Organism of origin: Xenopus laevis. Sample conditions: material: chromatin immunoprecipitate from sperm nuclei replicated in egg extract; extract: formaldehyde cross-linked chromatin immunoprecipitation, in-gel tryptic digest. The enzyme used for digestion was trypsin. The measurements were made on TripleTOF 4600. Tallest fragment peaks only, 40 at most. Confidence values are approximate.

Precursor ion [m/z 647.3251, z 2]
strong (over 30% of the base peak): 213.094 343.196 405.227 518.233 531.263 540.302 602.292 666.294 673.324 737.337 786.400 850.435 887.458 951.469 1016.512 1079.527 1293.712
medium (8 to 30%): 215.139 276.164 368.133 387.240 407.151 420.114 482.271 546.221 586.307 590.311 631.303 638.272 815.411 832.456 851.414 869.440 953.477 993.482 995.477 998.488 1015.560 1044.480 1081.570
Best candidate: TLQTLANM(ox)ETR (confidence 0.99)
Formula: C52H92N16O20S | Share of listed intensity explained: 41% | From protein: Nuclear pore complex protein Nup133 (XELAEV_18018579mg, A0A974DD84) | Precursor neutral mass: 1292.636 Da | Residues the ladder does not order: T1-L2, T4-L5, N7-E9, T10-R11
Assigned peaks: 276.164 (y2); 666.294 (y5); 737.337 (y6); 951.469 (y8); 1079.527 (y9); 215.139 (b2); 343.196 (b3); 602.292 (y5-CH4SO); 531.263 (y9-H2O^2); 540.302 (b5-NH3)